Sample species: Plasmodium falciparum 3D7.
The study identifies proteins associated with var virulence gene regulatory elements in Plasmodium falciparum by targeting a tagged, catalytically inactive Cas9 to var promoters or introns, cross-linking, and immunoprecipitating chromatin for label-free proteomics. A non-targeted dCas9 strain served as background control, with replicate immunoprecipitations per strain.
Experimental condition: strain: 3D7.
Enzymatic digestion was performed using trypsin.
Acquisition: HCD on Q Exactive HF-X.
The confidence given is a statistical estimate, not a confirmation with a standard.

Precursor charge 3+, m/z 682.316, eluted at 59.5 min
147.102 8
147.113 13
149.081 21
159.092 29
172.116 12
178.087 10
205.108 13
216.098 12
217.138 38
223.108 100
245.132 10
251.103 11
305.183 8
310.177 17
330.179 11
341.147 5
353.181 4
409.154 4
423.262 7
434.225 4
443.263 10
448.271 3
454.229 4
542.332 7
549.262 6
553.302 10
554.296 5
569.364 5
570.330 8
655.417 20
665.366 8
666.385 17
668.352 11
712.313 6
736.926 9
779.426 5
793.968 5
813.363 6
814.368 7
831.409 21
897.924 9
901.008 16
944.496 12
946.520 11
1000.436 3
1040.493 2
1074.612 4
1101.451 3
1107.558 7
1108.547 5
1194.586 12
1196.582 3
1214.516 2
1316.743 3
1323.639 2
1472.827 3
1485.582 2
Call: SYNEDNKSYLYNMLYK (high)
Modifications: none
Elemental formula: C92H133N21O30S
Matched intensity: 40%
Source protein: Heat shock protein 90, putative (PF3D7_1118200, Q8III6)
Residues: 481-496
Precursor neutral mass: 2043.926 Da
Order taken from the database: S1-Y2, N3-K7
Fragment ions:
147.113	y1
223.108	a2
251.103	b2
310.177	y2
330.179	internal NKS
409.154	internal YNM
423.262	y3
554.296	y4
668.352	y5
831.409	y6
897.924	y14^2
944.496	y7
1101.451	b9
1107.558	y8
1194.586	y9